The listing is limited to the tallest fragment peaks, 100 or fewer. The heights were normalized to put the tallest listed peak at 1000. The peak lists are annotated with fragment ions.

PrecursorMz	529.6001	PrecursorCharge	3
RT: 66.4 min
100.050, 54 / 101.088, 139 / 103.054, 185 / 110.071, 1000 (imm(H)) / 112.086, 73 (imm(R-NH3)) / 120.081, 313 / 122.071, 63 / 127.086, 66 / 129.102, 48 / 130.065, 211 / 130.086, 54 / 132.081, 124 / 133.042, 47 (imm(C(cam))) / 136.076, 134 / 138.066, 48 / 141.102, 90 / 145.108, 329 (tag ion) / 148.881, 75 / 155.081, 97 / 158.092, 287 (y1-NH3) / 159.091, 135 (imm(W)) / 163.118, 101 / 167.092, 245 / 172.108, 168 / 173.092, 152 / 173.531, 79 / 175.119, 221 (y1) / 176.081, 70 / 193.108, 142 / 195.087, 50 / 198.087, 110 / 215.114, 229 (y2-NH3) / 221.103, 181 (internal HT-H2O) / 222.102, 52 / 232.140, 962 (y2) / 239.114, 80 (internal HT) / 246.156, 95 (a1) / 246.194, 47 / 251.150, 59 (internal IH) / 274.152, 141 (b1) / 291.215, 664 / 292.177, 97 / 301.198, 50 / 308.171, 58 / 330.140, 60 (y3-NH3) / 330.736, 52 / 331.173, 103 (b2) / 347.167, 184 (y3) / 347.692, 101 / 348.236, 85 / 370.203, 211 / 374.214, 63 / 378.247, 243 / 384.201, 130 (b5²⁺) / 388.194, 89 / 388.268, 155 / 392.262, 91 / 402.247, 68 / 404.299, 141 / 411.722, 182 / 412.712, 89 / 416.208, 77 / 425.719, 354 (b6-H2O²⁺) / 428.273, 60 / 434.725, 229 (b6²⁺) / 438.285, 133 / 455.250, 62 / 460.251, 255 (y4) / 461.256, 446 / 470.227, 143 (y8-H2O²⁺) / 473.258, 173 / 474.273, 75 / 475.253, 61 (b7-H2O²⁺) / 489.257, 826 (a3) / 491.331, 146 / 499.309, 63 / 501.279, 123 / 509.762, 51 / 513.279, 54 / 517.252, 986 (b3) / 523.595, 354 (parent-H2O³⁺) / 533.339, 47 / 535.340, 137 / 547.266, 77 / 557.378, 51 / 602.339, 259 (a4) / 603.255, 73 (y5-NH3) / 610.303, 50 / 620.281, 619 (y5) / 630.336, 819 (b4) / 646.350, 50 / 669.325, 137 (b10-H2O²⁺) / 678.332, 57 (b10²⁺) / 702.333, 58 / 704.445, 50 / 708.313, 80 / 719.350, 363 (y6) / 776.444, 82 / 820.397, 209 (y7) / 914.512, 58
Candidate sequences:
1. (itraq4)-EGWIHTVC(cam)IN(deam)GR 99%
Error: -0.5 ppm
Matched intensity: 57%
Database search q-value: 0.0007
Species: Homo sapiens
Measured neutral mass: 1585.778 Da
Order not fixed by the main ion series: none

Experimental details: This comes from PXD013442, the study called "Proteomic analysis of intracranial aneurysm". Species sampled: Homo sapiens. Conditions of this sample: material: brain vessel tissue; groups in itraq mix: control and three intracranial aneurysm subgroups (pooled). Peptides were generated by digestion with trypsin. Fragmentation was carried out by HCD, with LTQ Orbitrap as the instrument.